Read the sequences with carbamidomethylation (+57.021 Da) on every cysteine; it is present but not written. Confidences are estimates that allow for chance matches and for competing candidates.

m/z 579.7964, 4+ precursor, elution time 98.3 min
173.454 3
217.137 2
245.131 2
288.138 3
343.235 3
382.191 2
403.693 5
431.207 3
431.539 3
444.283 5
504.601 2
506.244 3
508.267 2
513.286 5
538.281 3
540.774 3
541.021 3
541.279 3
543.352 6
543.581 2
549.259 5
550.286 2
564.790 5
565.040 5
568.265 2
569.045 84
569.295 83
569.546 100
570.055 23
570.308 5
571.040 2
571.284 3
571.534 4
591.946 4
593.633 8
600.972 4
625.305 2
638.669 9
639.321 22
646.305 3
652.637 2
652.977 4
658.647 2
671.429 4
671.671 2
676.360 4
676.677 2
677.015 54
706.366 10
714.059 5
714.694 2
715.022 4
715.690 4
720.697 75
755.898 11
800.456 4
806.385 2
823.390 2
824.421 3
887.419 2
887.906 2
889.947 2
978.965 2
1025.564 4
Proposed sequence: (+43.01)-LMLHMHVDRDPQEQVTPVK [moderate, 70%]
Precursor neutral mass: 2315.156 Da
Interpreted peaks: y3 (343.235), y4 (444.283), y5 (543.352), y7 (800.456), y9 (1025.564), y9++ (513.286), y12++ (706.366), y13++ (755.898), y14++ (824.421), y15++ (889.947), y15+++ (593.633), y16+++ (639.321), y17+++ (677.015), y18+++ (720.697), y18++++ (540.774), b2 (288.138), b4 (538.281), b6 (806.385), b6++ (403.693), b10++ (646.305), b10+++ (431.207), b12+++ (506.244), b13++ (823.390), b13+++ (549.259), b14++ (887.419), b14+++ (591.946), b16+++ (658.647), b16-NH3++ (978.965), internal MLH (382.191), internal HVDR (508.267), b10+++ iso1 (431.539), y18++++ iso1 (541.021)

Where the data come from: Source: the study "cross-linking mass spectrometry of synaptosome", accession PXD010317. Origin (species): Mus musculus. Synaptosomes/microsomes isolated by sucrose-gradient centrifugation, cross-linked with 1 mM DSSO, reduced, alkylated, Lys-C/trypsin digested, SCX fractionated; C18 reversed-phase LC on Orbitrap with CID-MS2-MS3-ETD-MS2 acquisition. The sample: run type: fraction series; strain: C57BL/6; material: cerebellum; extract: synaptosome fraction; treatment: DSSO cross-linking; fraction: SCX fraction 18. Proteins were subjected to digestion with trypsin. Setup: LTQ Orbitrap Elite, CID.